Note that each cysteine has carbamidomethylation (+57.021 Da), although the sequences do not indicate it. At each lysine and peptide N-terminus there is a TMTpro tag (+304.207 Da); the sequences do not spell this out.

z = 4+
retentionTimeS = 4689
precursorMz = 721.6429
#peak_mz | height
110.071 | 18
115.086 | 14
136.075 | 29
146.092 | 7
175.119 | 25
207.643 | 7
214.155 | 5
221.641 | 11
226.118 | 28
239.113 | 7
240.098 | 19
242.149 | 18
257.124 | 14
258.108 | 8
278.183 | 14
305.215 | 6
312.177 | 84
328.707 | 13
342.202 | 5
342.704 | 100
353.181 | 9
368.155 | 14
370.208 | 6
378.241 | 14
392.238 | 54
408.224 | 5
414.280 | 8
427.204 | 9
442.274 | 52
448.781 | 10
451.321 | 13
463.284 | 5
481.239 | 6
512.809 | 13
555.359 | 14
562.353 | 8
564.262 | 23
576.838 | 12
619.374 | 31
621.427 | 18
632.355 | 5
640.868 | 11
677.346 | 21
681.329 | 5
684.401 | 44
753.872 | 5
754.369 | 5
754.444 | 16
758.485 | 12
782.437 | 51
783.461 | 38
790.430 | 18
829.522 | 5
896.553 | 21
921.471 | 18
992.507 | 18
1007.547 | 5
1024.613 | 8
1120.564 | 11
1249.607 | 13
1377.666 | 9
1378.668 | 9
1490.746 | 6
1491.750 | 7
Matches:
1. HLEVLQQQLLQEQAMLLHDHR: 0.99
Modified residues: only the fixed ones
Chemical formula: C120[13C]7H208N36[15N]2O36S
Theoretical neutral mass: 2882.5510 Da
Matched intensity: 70%
Bonds covered: 20 of 20
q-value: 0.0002
Measured neutral mass: 2882.542 Da
Order not fixed by the main ion series: none
Matched peaks: 342.704 [b3++], 312.177 [y2+], 392.238 [b4++], 442.274 [b1+], 684.401 [b3+], 783.461 [b4+], 175.119 [y1+], 564.262 [y4+], 677.346 [y5+], 896.553 [b5+], 240.098 [internal-QE-H2O], 110.071 [imm H], 242.149 [internal-LQ], 992.507 [y8+], 790.430 [y6+], 921.471 [y7+], 278.183 [b2++], 555.359 [b2+], 257.124 [internal-QQ], 1249.607 [y10+], 512.809 [b6++], 576.838 [b7++], 1120.564 [y9+], 640.868 [b8++], 221.641 [b1++], 448.781 [b5++], 427.204 [y3+], 1378.668 [y11+ M+1], 1377.666 [y11+], 1024.613 [b6+], 258.108 [internal-QE], 414.280 [a1+], 1491.750 [y12+ M+1], 370.208 [internal-LQQ], 305.215 [intact tag], 1490.746 [y12+], 342.202 [internal-LEV], 214.155 [internal-LQ-CO], 632.355 [b8-NH3++]

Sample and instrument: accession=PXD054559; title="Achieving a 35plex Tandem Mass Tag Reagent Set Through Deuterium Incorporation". Species of origin: Homo sapiens. Experimental condition: material: cells. Proteins were cut into peptides with trypsin. Frag. method: HCD.